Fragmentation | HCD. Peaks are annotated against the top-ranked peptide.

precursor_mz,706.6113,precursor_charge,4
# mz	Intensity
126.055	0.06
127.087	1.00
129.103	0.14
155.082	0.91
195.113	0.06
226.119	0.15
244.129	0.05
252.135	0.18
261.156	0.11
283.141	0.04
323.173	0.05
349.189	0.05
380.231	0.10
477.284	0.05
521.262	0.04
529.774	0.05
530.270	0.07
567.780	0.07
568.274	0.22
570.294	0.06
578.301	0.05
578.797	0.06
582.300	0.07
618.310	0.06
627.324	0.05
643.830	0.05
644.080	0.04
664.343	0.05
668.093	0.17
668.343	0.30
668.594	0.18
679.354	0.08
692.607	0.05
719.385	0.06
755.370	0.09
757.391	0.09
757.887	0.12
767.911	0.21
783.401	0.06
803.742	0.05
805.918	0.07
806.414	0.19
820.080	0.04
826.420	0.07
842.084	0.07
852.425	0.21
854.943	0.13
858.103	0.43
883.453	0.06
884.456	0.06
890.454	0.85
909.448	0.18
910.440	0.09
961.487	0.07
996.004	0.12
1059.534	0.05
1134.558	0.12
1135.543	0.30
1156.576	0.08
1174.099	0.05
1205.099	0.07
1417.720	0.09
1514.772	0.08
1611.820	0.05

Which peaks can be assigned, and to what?
261.156: y2 +NK, 755.370: y7, 852.425: y8 +P, 909.448: y9 +G, 1135.543: y11 +PQ[Deamidated], 568.274: y11(2+), 1417.720: y14 +PGK, 1514.772: y15 +P, 757.887: y15(2+), 1611.820: y16 +P, 806.414: y16(2+), 854.943: y17(2+) +P, 570.294: y17(3+), 883.453: y18(2+) +G, 996.004: y20(2+) +PQ, 664.343: y20(3+), 1174.099: y24(2+), 858.103: y26(3+) +PQ, 643.830: y26(4+), 890.454: y27(3+) +P, 668.093: y27(4+), 155.082: b2 +GP, 252.135: b3 +P, 349.189: b4 +P, 529.774: b11(2+), 129.103: y1-H2O, 244.129: y2-NH3, 521.262: b11-NH3(2+), 127.087: a2, 195.113: PP internal, 226.119: PQ internal, 283.141: PQG internal, 323.173: PPQ internal, 380.231: PPGK internal, 477.284: PPPGK internal, 582.300: PQGGNK internal, 644.080: y26(4+)+i, 668.343: y27(4+)+i, 668.594: y27(4+)+2i

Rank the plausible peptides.
GPPPQGGNKPQGPPPPGKPQ[Deamidated]GPPPQGDNK (very strong)